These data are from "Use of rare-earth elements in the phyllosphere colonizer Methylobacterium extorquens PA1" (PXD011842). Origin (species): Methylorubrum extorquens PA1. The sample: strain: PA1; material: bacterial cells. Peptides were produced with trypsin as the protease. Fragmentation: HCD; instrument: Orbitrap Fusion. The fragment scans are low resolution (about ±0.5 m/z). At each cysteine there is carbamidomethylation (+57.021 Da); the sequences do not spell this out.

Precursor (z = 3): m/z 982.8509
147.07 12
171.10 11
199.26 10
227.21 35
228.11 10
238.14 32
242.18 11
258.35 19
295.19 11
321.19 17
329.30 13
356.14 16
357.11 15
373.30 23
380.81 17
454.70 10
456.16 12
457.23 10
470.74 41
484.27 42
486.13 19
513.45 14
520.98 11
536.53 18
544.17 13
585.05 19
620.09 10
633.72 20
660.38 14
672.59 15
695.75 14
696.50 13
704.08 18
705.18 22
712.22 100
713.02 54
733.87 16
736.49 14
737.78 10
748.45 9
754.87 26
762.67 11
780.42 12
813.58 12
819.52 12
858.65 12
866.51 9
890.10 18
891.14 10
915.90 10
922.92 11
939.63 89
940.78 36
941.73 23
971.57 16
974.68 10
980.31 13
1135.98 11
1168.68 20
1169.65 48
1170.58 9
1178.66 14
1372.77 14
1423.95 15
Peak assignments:
y1 +K	147.07
y3 +LI	373.30
y6 +DLA	672.59
y9 +PGI	939.63
y9++	470.74
y14++	762.67
y17++ +PGT	890.10
b2 +AV	171.10
b3 +A	242.18
b11	1168.68
b11++	585.05
y11-H2O	1178.66
b14++ or y13++	712.22
y9 13C	940.78
ID: AVAVSMHPEFVPGTTPEEQPGIDLALIK (probable)
Chemical formula: C133H212N32O41S
Precursor mass error: +3.4 ppm
Intensity explained: 34%
Cleavages seen: 8 of 27
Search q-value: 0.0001
Species: Methylorubrum extorquens
Precursor neutral mass: 2945.531 Da